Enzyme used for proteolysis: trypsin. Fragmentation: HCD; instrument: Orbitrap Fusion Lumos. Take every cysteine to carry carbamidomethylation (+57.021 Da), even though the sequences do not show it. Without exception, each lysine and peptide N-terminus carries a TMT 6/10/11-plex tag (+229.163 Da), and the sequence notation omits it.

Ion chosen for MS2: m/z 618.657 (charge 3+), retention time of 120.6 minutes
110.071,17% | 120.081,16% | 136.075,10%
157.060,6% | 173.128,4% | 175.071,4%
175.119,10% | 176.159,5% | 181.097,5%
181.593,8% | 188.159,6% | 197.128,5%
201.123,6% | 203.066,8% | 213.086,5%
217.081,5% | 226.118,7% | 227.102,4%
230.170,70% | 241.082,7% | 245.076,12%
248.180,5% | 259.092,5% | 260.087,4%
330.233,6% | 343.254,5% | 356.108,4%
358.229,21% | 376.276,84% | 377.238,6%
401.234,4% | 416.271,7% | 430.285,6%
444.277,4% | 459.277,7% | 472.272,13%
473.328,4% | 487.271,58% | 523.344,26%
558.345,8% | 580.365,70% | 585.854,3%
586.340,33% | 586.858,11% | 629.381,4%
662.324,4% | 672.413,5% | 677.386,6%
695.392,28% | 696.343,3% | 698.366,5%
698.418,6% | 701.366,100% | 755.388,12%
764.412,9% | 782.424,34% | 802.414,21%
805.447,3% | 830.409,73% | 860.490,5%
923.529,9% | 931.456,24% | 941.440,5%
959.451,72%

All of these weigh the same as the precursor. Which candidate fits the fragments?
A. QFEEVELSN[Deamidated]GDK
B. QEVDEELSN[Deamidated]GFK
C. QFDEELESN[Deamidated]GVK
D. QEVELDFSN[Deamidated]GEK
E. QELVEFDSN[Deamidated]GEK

Option: B; peptide: QEVDEELSN[Deamidated]GFK. Matches (b and y ions) = 2 for A, 11 for B, 2 for C, 5 for D and 4 for E.

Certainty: very high
Explained peaks: {"120.081": "imm F", "173.128": "internal LS-CO", "175.071": "internal SN[Deamidated]-CO", "201.123": "internal LS", "203.066": "internal SN[Deamidated]", "217.081": "internal DE-CO", "230.170": "whole tag", "241.082": "internal EE-H2O", "245.076": "internal DE", "259.092": "internal EE", "260.087": "internal SN[Deamidated]G", "330.233": "a1", "358.229": "b1", "376.276": "y1", "459.277": "a2", "487.271": "b2", "523.344": "y2", "558.345": "a3", "580.365": "y3", "586.340": "b3", "677.386": "y4-H2O", "695.392": "y4", "701.366": "b4", "764.412": "y5-H2O", "782.424": "y5", "802.414": "a5", "830.409": "b5", "931.456": "a6", "941.440": "b6-H2O", "959.451": "b6"}